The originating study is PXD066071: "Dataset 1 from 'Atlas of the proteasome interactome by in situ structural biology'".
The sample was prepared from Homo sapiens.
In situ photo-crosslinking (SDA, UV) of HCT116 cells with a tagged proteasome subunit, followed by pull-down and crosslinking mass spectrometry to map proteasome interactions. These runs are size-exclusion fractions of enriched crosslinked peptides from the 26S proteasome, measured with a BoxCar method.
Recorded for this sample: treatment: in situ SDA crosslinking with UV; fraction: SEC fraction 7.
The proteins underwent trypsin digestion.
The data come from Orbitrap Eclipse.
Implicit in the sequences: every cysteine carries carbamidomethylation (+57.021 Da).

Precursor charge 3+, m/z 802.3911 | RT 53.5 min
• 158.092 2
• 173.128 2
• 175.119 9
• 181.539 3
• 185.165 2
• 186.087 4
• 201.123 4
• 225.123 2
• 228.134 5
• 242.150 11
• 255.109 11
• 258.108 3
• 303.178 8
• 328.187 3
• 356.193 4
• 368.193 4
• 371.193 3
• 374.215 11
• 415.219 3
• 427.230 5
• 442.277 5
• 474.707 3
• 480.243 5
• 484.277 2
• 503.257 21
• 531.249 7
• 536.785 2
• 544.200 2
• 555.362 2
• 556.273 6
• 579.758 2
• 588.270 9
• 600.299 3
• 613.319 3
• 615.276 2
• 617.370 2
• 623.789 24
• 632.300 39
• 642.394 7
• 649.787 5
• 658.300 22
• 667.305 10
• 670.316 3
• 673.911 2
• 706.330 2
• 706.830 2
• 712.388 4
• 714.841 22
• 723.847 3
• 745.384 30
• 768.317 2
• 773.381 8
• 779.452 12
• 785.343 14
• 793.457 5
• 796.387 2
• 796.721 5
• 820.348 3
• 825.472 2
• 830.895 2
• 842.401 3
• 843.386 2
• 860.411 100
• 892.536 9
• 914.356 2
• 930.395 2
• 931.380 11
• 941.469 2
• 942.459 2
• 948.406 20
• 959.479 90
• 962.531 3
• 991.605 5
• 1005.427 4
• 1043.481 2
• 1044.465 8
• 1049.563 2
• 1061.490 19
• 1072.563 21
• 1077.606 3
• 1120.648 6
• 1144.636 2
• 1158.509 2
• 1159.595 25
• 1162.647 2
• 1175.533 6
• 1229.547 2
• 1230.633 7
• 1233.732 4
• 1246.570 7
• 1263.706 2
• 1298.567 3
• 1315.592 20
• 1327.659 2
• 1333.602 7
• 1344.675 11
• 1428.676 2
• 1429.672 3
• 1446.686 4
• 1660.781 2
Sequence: LQNAENDYINASLVDIEEAQR (0.99)
Mods: none; Theoretical neutral mass: 2404.1506 Da; Mass error: +0.3 ppm; Share of listed intensity explained: 70%; Bonds covered: 19 of 20; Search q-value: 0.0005; Protein: Tyrosine-protein phosphatase non-receptor type 2 (PTPN2, P17706); Location: 61-81; Taxon: Homo sapiens; Measured neutral mass: 2404.151 Da
Assignments: 175.12 y1, 303.18 y2, 374.22 y3, 503.26 y4, 632.30 y5, 745.38 y6, 860.41 y7, 959.48 y8, 480.24 y8^2+, 1072.56 y9, 536.79 y9^2+, 1159.60 y10, 1230.63 y11, 1344.68 y12, 242.15 b2, 356.19 b3, 427.23 b4, 556.27 b5, 670.32 b6, 785.34 b7, 948.41 b8, 1061.49 b9, 1175.53 b10, 1246.57 b11, 1333.60 b12, 1446.69 b13, 1660.78 b15, 158.09 y1-17, 615.28 y5-17, 842.40 y7-18, 843.39 y7-17, 941.47 y8-18, 942.46 y8-17, 1327.66 y12-17, 225.12 b2-17, 768.32 b7-17, 930.40 b8-18, 931.38 b8-17, 1043.48 b9-18, 1044.47 b9-17, 1158.51 b10-17, 1229.55 b11-17, 1315.59 b12-18, 1428.68 b13-18, 1429.67 b13-17, 796.39 precursor-18^3+, 796.72 precursor-17^3+, 173.13 int(SL-28), 186.09 int(NA), 201.12 int(SL), 228.13 int(IN), 328.19 int(LVD), 415.22 int(SLVD)